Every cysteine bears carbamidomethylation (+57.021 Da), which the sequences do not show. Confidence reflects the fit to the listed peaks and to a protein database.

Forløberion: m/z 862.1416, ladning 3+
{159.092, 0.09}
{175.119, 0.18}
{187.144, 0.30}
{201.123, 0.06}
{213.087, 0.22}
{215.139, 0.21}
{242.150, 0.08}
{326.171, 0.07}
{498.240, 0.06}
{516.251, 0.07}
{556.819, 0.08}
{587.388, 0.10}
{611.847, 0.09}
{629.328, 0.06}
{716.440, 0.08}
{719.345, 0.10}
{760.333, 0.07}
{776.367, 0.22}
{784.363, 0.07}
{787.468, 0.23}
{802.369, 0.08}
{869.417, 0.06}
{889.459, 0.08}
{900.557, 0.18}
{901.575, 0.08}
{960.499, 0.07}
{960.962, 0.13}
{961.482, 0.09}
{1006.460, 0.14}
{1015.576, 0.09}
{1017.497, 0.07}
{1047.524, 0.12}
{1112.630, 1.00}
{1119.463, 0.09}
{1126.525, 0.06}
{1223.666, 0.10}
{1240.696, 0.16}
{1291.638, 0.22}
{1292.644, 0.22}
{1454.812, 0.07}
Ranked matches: {"TLSTMLAQAGGVTIQPDIAEVTVIR": "90%"}
Mods: none
Calculated mass: 2583.3942 Da
Backbone bonds with an ion: 10 of 24
Species: Ruegeria pomeroyi
Measured neutral mass: 2583.403 Da
Residues the ladder does not order: T1-L2, S3-V12, T13-I14, V21-I24
Ions assigned:
m/z 175.119: y1
m/z 187.144: a2
m/z 201.123: internal-LS
m/z 213.087: internal-PD
m/z 215.139: b2
m/z 242.150: internal-IQ
m/z 326.171: internal-PDI
m/z 516.251: b5-H2O
m/z 556.819: y10(2+)
m/z 587.388: y5
m/z 611.847: y11-H2O(2+)
m/z 629.328: b6-H2O
m/z 716.440: y6
m/z 787.468: y7
m/z 900.557: y8
m/z 1015.576: y9
m/z 1112.630: y10
m/z 1223.666: y11-NH3
m/z 1240.696: y11
m/z 1454.812: y13

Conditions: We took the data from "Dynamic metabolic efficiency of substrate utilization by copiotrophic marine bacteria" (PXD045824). Species listed for the study: Alteromonas macleodii and Ruegeria pomeroyi DSS-3. Sample conditions: strain: DSS-3; material: cells; medium: glucose + acetate. Cleavage enzyme: trypsin. Run on Orbitrap Fusion.